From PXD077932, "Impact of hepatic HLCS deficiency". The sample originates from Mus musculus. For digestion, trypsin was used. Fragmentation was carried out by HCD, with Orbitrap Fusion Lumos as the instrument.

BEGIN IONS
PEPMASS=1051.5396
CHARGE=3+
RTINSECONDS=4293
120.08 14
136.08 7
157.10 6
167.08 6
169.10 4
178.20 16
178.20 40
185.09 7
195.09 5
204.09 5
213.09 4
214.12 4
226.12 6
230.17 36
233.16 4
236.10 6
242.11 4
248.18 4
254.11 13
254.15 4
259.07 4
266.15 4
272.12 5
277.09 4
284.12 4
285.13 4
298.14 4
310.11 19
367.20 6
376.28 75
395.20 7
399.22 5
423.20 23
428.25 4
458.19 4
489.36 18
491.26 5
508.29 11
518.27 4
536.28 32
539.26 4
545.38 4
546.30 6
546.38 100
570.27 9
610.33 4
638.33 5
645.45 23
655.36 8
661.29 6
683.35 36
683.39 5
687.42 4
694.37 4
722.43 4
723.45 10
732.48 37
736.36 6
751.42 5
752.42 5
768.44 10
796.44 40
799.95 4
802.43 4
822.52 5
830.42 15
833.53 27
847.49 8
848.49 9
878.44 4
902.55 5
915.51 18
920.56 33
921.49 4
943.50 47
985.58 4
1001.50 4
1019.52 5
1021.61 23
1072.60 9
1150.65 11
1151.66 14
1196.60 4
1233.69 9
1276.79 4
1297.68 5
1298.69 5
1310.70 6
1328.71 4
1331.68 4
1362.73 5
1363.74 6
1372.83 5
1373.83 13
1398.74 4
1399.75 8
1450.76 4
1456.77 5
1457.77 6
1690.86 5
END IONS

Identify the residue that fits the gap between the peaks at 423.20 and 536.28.
The difference is 113.08, which corresponds to leucine or isoleucine (L/I), residue mass 113.08.

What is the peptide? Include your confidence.
HGDLLFLFPSSLAGPSSEM[Oxidation]ETSTSVGLK[TMT6plex] (confident, 99%)

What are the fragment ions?
* 120.08 = imm(F)
* 157.10 = internal-VG
* 167.08 = internal-PS-H2O
* 185.09 = internal-PS
* 195.09 = b2
* 226.12 = internal-AGP
* 230.17 = tag ion
* 242.11 = internal-GPS
* 254.11 = internal-PSS-H2O
* 259.07 = internal-EM[Oxidation]-H2O
* 272.12 = internal-PSS
* 277.09 = internal-EM[Oxidation]
* 310.11 = b3
* 376.28 = y1
* 395.20 = a4
* 399.22 = internal-GDLL
* 423.20 = b4
* 489.36 = y2
* 508.29 = a5
* 518.27 = b5-H2O
* 536.28 = b5
* 546.38 = y3
* 645.45 = y4
* 655.36 = b12-H2O²⁺
* 683.35 = b6
* 732.48 = y5
* 768.44 = a7
* 796.44 = b7
* 833.53 = y6
* 902.55 = y7-H2O
* 915.51 = a8
* 920.56 = y7
* 943.50 = b8
* 1021.61 = y8
* 1150.65 = y9
* 1151.66 = y9 M+1
* 1196.60 = b11-H2O
* 1233.69 = y10-CH4SO
* 1297.68 = y10
* 1298.69 = y10 M+1
* 1362.73 = y11-CH4SO
* 1363.74 = y11-CH4SO M+1
* 1398.74 = b13
* 1690.86 = y15-CH4SO